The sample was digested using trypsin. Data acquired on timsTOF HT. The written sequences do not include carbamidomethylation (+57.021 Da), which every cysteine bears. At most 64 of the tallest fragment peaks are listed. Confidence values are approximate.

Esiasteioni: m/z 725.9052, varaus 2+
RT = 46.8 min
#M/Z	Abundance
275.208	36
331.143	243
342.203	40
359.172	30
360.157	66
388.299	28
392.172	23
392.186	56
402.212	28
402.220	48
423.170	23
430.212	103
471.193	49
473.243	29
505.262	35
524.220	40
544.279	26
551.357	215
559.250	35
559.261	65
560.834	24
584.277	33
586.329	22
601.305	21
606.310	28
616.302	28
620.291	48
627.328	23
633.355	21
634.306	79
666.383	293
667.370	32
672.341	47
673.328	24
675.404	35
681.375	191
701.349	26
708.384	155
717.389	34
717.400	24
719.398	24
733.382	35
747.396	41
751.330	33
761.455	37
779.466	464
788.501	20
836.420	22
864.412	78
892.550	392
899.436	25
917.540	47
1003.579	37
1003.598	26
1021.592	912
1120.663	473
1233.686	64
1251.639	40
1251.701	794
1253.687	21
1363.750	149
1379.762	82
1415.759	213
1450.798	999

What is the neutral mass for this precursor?
The value is 1449.796 Da, the product of (m/z − 1.00728) and 2.

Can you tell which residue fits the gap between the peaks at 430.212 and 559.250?
Taking the difference yields 129.038, in agreement with glutamate (E), residue mass 129.043.

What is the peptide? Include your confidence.
1. AQMVELIDYLKK (99%)

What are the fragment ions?
275.21 is y2, 331.14 is b3, 342.20 is internal-VEL, 359.17 is internal-QMV, 360.16 is internal-MVE, 402.22 is a4, 430.21 is b4, 473.24 is internal-MVEL, 505.26 is internal-LIDY, 551.36 is y4, 559.25 is b5, 560.83 is y9++, 666.38 is y5, 672.34 is b6, 681.38 is y11-H2O++, 717.39 is prec-NH3++, 761.46 is y6-H2O, 779.47 is y6, 892.55 is y7, 1003.58 is y8-H2O, 1021.59 is y8, 1120.66 is y9, 1233.69 is y10-H2O, 1251.70 is y10, 1379.76 is y11, 1450.80 is prec

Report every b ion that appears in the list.
b3, b4, b5 and b6.

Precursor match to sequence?
Calculated m/z 725.9023 implies an error of +3.9 ppm.

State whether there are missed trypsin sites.
1, namely after K11.